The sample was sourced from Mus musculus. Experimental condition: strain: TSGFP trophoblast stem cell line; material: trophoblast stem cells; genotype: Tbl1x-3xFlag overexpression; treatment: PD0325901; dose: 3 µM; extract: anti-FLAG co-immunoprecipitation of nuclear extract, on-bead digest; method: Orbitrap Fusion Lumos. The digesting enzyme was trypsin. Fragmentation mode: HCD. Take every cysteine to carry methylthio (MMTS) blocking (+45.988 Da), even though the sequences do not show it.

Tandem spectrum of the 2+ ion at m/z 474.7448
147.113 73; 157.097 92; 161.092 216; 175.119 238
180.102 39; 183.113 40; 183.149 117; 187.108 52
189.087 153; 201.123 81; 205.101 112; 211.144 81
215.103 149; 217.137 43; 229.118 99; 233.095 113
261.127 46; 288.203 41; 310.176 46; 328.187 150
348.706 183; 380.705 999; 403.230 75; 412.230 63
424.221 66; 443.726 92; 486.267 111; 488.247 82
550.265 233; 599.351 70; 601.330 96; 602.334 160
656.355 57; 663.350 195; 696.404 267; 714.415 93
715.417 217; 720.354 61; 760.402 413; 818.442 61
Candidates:
1. TSPLM(+15.99)LDR (0.99)
Mass error: +0.5 ppm | Explained intensity: 65% | Protein match: Serine/arginine repetitive matrix protein 2 (Srrm2, Q8BTI8) | Location: 2350-2357 | Observed mass: 947.475 Da
Fragment ions:
380.705: y6++
760.402: y6
696.404: y6-CH4SO
175.119: y1
550.265: y4
161.092: a2
663.350: y5
348.706: y6-CH4SO++
189.087: b2
183.149: PL-CO internal
486.267: y4-CH4SO
229.118: LD internal
201.123: LD-CO internal
211.144: PL internal
403.230: y3
599.351: y5-CH4SO
424.221: y7++
261.127: LM(+15.99) internal